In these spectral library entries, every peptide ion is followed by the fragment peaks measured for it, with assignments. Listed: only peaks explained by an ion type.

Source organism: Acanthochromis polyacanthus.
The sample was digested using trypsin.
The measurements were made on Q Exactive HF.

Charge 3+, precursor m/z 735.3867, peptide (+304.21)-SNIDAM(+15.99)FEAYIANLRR
102.055 10 imm E
104.053 7 imm M
112.087 14 imm R-NH3
136.076 37 imm Y
158.093 7 y1-NH3
175.119 100 y1
305.211 21 whole tag
331.215 3 y2
348.155 3 internal-FEA
392.241 14 b1
488.789 4 y8++
506.281 20 b2
541.324 4 y4-NH3
591.374 3 a3
612.358 22 y5-NH3
619.371 10 b3
629.380 9 y5
725.445 14 y6-NH3
805.434 26 b5
888.488 27 y7-NH3
905.527 7 y7
952.473 14 b6
959.536 12 y8-NH3
976.563 4 y8
1088.578 8 y9-NH3
1235.619 9 b9-CH4SO
Match probability: 99%

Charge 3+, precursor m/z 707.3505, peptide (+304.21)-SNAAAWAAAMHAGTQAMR
101.071 13 imm Q
104.053 13 imm M
110.072 100 imm H
112.087 8 imm R-NH3
158.093 3 y1-NH3
159.092 91 imm W
175.119 51 y1
305.211 31 whole tag
329.159 4 internal-AAW
392.245 4 b1
436.214 9 y8++
506.282 10 b2
577.320 20 b3
648.360 32 b4
663.320 39 y6
691.402 3 a5
719.396 71 b5
734.362 53 y7
871.420 42 y8
877.484 3 a6
905.484 15 b6
976.505 13 b7
1002.458 19 y9
1047.538 13 b8
1073.497 15 y10
1118.592 16 b9
1144.535 12 y11
1215.562 11 y12
1401.641 3 y13
Match probability: 99%

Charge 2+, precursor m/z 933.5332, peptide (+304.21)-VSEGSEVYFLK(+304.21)
136.076 21 imm Y
305.210 45 whole tag
376.286 17 a1
404.279 100 b1
451.316 88 y1
473.298 15 b2-H2O
491.312 12 b2
564.400 23 y2
592.359 2 a3
602.340 2 b3-H2O
620.352 20 b3
677.380 7 b4
711.477 18 y3
736.411 2 a5
746.399 2 b5-H2O
764.411 7 b5
865.461 6 a6
874.534 16 y4
893.451 32 b6
973.595 7 y5
992.518 34 b7
1137.562 2 b8-H2O
1155.581 23 b8
1246.695 9 y8
1274.657 5 a9
1302.655 19 b9
1415.713 10 b10
1462.775 16 y10
Match probability: 90%

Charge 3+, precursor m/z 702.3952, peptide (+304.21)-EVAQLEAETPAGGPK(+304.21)
101.071 9 imm Q
102.055 24 imm E
226.119 14 internal-PAG
274.688 8 y2++
283.141 12 internal-PAGG
302.133 10 internal-AET
305.210 29 whole tag
314.171 8 internal-LEA
415.754 25 y6++
434.252 45 b1
451.316 42 y1
533.322 57 b2
548.369 39 y2
604.359 40 b3
605.387 25 y3
662.413 55 y4
732.418 100 b4
830.502 73 y6
845.502 38 b5
931.548 6 y7
974.544 40 b6
1045.579 18 b7
1174.630 15 b8
Match probability: 99%

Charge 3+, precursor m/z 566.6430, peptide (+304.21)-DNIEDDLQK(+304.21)
101.072 15 imm Q
102.055 39 imm E
231.061 5 internal-DD
242.148 5 internal-LQ
305.210 19 whole tag
420.238 41 b1
451.316 94 y1
534.281 100 b2
561.362 17 y2-H2O
562.351 43 y2-NH3
579.374 25 y2
619.374 15 a3
647.365 47 b3
776.404 16 b4
891.427 7 b5
1006.464 80 b6
Match probability: 99%